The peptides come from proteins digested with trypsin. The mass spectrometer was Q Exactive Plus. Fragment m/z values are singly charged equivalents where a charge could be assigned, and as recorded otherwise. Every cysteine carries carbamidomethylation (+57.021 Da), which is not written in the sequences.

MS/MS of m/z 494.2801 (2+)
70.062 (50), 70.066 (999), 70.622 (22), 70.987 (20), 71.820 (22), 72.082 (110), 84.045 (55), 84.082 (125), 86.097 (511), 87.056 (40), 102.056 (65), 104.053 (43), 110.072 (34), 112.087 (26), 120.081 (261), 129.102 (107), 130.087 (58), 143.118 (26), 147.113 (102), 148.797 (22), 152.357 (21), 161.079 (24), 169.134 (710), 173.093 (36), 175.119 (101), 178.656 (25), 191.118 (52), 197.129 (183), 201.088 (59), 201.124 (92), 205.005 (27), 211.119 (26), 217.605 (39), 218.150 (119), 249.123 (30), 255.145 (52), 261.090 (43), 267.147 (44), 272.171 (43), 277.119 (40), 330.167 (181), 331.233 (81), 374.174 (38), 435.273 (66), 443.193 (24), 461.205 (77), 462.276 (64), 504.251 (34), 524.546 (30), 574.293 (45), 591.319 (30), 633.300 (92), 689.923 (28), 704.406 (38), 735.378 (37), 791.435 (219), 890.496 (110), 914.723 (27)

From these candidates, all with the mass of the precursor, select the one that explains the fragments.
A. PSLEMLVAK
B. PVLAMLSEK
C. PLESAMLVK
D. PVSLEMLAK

Candidate D. Matched ions (b and y): 3 for A, 4 for B, 2 for C and 9 for D.

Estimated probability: 99%
What each peak is: 70.066 immonium P; 72.082 immonium V; 84.045 immonium E-H2O; 84.082 immonium K-NH3; 86.097 immonium L/I; 102.056 immonium E; 104.053 immonium M; 129.102 y(1)-H2O; 130.087 y(1)-NH3; 147.113 y(1); 169.134 a(2); 197.129 b(2); 201.124 y(2)-NH3; 218.150 y(2); 261.090 int(EM); 330.167 int(SLE); 331.233 y(3); 374.174 int(LEM); 461.205 int(SLEM); 462.276 y(4); 574.293 y(5)-NH3; 591.319 y(5); 704.406 y(6); 791.435 y(7); 890.496 y(8)